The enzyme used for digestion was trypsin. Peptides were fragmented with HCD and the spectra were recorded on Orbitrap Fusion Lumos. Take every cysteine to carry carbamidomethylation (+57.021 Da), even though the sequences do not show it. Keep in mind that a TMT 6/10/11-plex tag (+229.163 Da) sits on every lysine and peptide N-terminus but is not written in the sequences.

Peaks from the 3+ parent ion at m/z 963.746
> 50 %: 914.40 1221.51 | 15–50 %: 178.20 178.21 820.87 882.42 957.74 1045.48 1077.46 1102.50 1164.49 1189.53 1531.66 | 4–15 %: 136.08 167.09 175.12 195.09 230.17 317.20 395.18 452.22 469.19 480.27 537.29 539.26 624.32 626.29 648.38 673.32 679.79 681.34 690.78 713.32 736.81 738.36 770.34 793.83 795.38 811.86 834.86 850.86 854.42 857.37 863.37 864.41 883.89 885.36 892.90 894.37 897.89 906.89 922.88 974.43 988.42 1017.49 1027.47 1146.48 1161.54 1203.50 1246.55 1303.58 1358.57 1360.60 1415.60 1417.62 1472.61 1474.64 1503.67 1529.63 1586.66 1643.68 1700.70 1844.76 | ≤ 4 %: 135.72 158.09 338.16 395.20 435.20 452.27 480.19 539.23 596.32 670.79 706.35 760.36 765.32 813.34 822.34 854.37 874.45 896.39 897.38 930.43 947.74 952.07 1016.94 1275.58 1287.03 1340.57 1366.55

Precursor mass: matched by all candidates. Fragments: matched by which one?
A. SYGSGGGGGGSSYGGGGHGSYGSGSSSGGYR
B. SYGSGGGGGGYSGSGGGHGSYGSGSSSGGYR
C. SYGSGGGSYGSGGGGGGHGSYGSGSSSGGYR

C
Matching b and y ions: 40 for A, 37 for B and 52 for C.

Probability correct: 99%
Assignments: 1221.51 -> y13+, 914.40 -> y10+, 1164.49 -> y12+, 1077.46 -> y11+, 882.42 -> b8+, 957.74 -> precursor-H2O+++, 1531.66 -> b17+, 1045.48 -> b9+, 1102.50 -> b10+, 1189.53 -> b11+, 1474.64 -> b16+, 795.38 -> b7+, 834.86 -> b18++, 136.08 -> immonium Y, 1017.49 -> a9+, 857.37 -> y9+, 738.36 -> b6+, 1303.58 -> b13+, 1358.57 -> y14+, 864.41 -> b8-H2O+, 770.34 -> y8+, 1417.62 -> b15+, 863.37 -> b19++, 1203.50 -> y13-H2O+, 854.42 -> a8+, 679.79 -> y14++, 175.12 -> y1+, 681.34 -> b5+, 317.20 -> b1+, 922.88 -> y22++, 624.32 -> b4+, 195.09 -> int. GH, 1700.70 -> y20+, 793.83 -> y18++, 850.86 -> y20++, 537.29 -> b3+, 1146.48 -> y12-H2O+, 1246.55 -> b12+, 906.89 -> b20++, 1503.67 -> a17+, 1161.54 -> a11+, 230.17 -> whole tag, 626.29 -> y6+, 1360.60 -> b14+, 1415.60 -> y15+, 897.89 -> b20-H2O++, 988.42 -> b21++, 894.37 -> y21++, 480.27 -> b2+, 1472.61 -> y16+, 885.36 -> y21-H2O++, 1844.76 -> y22+, 1586.66 -> y18+, 1529.63 -> y17+, 1643.68 -> y19+, 1027.47 -> b9-H2O+, 539.26 -> y5+, 452.22 -> y4+, 713.32 -> y7+, 736.81 -> y16++, 167.09 -> int. GH-CO, 435.20 -> y4-NH3+, 1016.94 -> b22++, 813.34 -> y19-H2O++, 822.34 -> y19++, 670.79 -> y14-H2O++, 452.27 -> a2+, 539.23 -> y11++, 897.38 -> y10-NH3+, 854.37 -> b19-H2O++, 765.32 -> y17++, 1287.03 -> y30++, 395.20 -> y3+, 1275.58 -> a13+, 596.32 -> a4+, 158.09 -> y1-NH3+, 896.39 -> y10-H2O+